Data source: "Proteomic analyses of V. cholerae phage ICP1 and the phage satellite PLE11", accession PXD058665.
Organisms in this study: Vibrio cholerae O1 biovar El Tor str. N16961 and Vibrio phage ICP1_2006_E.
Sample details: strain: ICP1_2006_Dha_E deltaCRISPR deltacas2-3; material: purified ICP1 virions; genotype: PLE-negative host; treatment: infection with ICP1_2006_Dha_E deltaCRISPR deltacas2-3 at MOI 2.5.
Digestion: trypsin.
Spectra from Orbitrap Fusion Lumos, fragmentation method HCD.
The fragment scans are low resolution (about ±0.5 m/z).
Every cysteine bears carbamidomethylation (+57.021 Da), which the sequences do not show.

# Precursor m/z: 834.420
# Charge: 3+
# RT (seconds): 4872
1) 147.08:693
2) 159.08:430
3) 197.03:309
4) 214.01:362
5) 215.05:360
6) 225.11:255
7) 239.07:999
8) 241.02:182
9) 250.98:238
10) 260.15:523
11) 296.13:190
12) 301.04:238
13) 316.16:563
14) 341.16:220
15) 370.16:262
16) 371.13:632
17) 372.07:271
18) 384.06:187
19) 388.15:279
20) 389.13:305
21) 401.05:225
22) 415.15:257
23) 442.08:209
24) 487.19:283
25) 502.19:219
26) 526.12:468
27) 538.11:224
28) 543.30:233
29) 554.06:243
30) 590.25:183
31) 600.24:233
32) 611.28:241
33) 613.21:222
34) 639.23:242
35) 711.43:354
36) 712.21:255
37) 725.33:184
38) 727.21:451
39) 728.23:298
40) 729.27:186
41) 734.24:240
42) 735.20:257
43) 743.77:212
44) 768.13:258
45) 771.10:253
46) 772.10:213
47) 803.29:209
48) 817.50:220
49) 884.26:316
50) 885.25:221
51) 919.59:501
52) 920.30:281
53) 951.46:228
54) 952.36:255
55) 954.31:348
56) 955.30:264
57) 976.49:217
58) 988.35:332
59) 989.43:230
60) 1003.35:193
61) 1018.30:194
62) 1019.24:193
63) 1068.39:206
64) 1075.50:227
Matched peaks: 147.08: y1, 260.15: y2, 388.15: y3, 487.19: y4, 600.24: y5, 988.35: y8, 1018.30: b10, 951.46: b18^2+, 370.16: y3-H2O, 371.13: y3-NH3, 159.08: immonium W, 989.43: y8 isotope
Assignment: VSFM(+15.99)HGGTNAIGTSHWSDLVQIK - 85% or another sequence or form - 15%
PTMs: oxidation on M4; Molecular formula: C110H169N31O34S; Calculated monoisotopic mass: 2500.2169 Da; Backbone bonds with an ion: 7 of 22; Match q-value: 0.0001